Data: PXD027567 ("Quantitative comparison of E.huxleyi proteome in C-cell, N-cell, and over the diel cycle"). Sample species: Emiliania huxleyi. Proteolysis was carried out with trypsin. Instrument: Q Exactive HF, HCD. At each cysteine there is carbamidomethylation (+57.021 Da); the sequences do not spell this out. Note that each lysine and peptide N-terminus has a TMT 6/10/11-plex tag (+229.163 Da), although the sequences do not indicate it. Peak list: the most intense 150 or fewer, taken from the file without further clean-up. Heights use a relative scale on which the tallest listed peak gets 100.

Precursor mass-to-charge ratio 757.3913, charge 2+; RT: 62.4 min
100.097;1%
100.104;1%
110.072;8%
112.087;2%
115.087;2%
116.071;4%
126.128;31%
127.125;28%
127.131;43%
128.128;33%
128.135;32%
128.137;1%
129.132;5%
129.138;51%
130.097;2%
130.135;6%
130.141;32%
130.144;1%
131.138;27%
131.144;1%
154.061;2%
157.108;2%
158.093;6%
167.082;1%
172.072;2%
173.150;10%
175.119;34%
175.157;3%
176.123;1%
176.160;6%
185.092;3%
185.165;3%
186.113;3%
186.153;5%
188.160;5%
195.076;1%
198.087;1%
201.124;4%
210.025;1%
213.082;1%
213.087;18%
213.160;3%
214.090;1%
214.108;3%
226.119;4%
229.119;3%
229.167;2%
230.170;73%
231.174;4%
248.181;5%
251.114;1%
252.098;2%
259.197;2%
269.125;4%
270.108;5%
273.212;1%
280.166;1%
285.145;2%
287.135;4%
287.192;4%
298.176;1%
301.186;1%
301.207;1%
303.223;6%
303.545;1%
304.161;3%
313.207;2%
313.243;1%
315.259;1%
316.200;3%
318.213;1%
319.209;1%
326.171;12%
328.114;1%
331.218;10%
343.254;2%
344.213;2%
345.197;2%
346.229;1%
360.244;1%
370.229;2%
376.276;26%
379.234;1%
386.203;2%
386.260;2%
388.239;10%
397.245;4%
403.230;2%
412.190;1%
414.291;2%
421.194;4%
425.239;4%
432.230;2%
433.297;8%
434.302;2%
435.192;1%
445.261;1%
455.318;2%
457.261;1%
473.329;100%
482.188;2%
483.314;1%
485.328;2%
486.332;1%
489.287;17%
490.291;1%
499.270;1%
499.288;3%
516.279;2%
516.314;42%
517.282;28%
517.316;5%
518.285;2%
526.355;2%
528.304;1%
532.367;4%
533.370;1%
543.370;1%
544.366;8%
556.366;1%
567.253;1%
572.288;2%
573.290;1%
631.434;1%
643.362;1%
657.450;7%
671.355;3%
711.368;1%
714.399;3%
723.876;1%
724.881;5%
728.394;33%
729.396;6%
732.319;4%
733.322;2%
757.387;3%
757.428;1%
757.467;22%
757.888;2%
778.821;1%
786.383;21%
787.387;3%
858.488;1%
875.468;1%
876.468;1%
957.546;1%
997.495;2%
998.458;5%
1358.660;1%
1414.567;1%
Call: TGEPGDPDLVER - 99%
Elemental formula: C61[13C]4H105N16[15N]O24
Observed mass: 1512.768 Da
Matched peaks: whole tag = 230.170 | tag reporter = 129.138 | tag reporter = 127.131 | y4 = 516.314 | y1 = 175.119 | y6 = 728.394 | tag reporter = 128.128 | tag reporter = 128.135 | tag reporter = 130.141 | tag reporter = 126.128 | tag reporter = 127.125 | b3 = 517.282 | tag reporter = 131.138 | b6 = 786.383 | a3 = 489.287 | internal PDL = 326.171 | b1 = 331.218 | b2 = 388.239 | y1-NH3 = 158.093 | y6 iso1 = 729.396 | tag reporter = 130.135 | a1 = 303.223 | y4 iso1 = 517.316 | internal PGD = 270.108 | tag reporter = 129.132 | b8 = 998.458 | y2-NH3 = 287.135 | internal PDLV = 425.239 | whole tag iso1 = 231.174 | b5 = 671.355 | b6 iso1 = 787.387 | p^2+ = 757.387 | y2 = 304.161 | y4-NH3 = 499.288 | y9 = 997.495 | b3 iso1 = 518.285 | y3 = 403.230 | y1-H2O = 157.108 | internal PGDPD = 482.188 | b2-H2O = 370.229 | p^2+ iso1 = 757.888 | Imm-R-NH3 = 112.087 | y3-NH3 = 386.203 | tag reporter = 128.137 | y6-NH3 = 711.368 | y1 iso1 = 176.123 | a3 iso1 = 490.291 | tag reporter = 130.144 | a2 = 360.244 | tag reporter = 131.144 | a5 = 643.362 | internal DPD = 328.114 | b3-H2O = 499.270